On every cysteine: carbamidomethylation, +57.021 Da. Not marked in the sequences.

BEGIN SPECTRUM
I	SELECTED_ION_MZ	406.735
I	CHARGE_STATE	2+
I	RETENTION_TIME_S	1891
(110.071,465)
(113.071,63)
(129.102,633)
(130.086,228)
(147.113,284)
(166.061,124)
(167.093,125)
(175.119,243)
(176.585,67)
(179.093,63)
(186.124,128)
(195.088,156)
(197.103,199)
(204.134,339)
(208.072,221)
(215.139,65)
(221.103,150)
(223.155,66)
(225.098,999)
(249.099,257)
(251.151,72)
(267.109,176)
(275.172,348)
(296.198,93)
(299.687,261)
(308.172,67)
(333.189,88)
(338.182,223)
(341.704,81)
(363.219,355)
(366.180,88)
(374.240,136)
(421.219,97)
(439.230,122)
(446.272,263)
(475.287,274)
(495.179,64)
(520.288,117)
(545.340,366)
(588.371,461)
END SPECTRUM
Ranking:
#1 SHLTVAGK: 0.99
Mods: none; Molecular formula: C35H61N11O11; Calculated mass: 811.4552 Da; Explained intensity: 65%
Assigned peaks: {"110.07": "H immonium", "129.10": "y1-H2O", "130.09": "y1-NH3", "147.11": "y1", "186.12": "y2-H2O", "197.10": "a2", "204.13": "y2", "215.14": "internal LT", "223.16": "internal HL-CO", "225.10": "b2", "251.15": "internal HL", "275.17": "y3", "338.18": "b3", "363.22": "y7²⁺", "374.24": "y4", "421.22": "b4-H2O", "439.23": "b4", "475.29": "y5", "520.29": "b5-H2O", "588.37": "y6"}

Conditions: The enzyme used for digestion was trypsin. Data were collected with HCD fragmentation on Orbitrap Exploris 480.